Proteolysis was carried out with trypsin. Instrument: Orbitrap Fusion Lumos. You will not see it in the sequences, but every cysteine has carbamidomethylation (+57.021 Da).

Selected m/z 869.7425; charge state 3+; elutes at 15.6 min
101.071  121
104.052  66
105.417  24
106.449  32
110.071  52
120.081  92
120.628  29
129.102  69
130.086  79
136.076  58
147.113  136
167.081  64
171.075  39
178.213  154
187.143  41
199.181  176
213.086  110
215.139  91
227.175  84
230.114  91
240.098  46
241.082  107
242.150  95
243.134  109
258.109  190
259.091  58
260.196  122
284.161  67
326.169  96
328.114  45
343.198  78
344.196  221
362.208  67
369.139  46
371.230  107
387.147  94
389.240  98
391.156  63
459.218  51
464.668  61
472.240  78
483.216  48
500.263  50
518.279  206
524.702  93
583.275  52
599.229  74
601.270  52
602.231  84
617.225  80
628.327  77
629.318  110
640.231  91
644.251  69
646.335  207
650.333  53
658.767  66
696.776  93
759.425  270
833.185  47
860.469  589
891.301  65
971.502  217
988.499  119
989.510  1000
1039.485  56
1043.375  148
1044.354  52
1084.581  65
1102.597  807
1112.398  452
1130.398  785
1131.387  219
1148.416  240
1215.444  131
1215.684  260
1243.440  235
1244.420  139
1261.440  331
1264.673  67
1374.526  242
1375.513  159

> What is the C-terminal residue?
Lysine, K.

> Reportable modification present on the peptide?
Yes. To be listed: oxidation on M8.

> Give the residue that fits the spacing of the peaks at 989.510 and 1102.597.
Difference 113.087, in line with leucine or isoleucine (L/I) (residue mass 113.084).

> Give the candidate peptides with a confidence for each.
- QESTTDHM(ox)DSMLLLETLQEELK 0.99

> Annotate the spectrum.
101.07,a1
104.05,imm M
110.07,imm H
129.10,y1-H2O
130.09,y1-NH3
147.11,y1
187.14,int(TL-CO)
199.18,int(LL-CO)
215.14,int(TL)
227.18,int(LL)
230.11,a2
240.10,b2-H2O
241.08,b2-NH3
242.15,int(LQ)
243.13,int(LE)
258.11,b2
259.09,int(EE)
260.20,y2
328.11,b3-NH3
343.20,int(TLQ)
369.14,int(QEE-H2O)
371.23,y3-H2O
387.15,int(QEE)
389.24,y3
391.16,b7-H2O^2
472.24,int(ETLQ)
500.26,y4-H2O
518.28,y4
628.33,y5-H2O
629.32,y5-NH3
640.23,b11^2
644.25,b6-H2O
646.34,y5
696.78,b12^2
759.43,y6
860.47,y7
971.50,y8-H2O
989.51,y8
1043.38,b9-H2O
1044.35,b9-NH3
1084.58,y9-H2O
1102.60,y9
1130.40,b10-H2O
1131.39,b10-NH3
1148.42,b10
1215.68,y10
1261.44,b11-H2O
1374.53,b12-H2O
1375.51,b12-NH3

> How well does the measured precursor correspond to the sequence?
The theoretical value, m/z 869.7437, yields a relative error of -1.3 ppm.

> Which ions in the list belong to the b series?
b2, b10, b11 and b12.

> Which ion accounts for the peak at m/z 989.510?
Ion: y8. m/z: 989.510. Corresponds to the last 8 residues (ETLQEELK), charge 1+.

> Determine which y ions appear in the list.
y1, y2, y3, y4, y5, y6, y7, y8, y9 and y10.